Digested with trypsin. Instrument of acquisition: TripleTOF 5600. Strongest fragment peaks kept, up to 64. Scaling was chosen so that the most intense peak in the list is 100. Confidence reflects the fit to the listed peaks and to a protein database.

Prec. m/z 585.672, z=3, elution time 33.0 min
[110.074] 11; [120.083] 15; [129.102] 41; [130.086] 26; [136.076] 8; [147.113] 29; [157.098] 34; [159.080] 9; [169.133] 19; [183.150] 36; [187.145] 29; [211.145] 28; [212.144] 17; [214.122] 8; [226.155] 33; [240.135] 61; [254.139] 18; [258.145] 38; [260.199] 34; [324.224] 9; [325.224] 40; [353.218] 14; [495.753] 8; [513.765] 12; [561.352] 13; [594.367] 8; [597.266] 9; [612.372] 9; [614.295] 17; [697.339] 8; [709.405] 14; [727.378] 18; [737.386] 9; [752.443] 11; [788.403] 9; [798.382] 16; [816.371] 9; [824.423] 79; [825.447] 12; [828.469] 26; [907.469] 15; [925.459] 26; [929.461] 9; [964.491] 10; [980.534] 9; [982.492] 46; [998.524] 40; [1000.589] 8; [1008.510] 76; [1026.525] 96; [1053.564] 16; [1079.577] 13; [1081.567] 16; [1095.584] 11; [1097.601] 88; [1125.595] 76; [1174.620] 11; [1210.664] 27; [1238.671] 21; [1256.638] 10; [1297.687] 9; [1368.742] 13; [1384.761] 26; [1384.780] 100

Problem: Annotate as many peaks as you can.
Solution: 147.113 (y1 +K) | 260.199 (y2 +I) | 561.352 (y5 +TTV) | 1174.620 (y10) | 1384.780 (y12 +PI) | 828.469 (y15^2 +GTI) | 157.098 (b2 +VG) | 258.145 (b3 +T) | 130.086 (y1-NH3) | 240.135 (b3-H2O) | 353.218 (b4-H2O) | 129.102 (a2) | 709.405 (PIINRD internal)

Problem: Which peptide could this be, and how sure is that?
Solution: VGTIPIINRDDTTVIK, probability 99%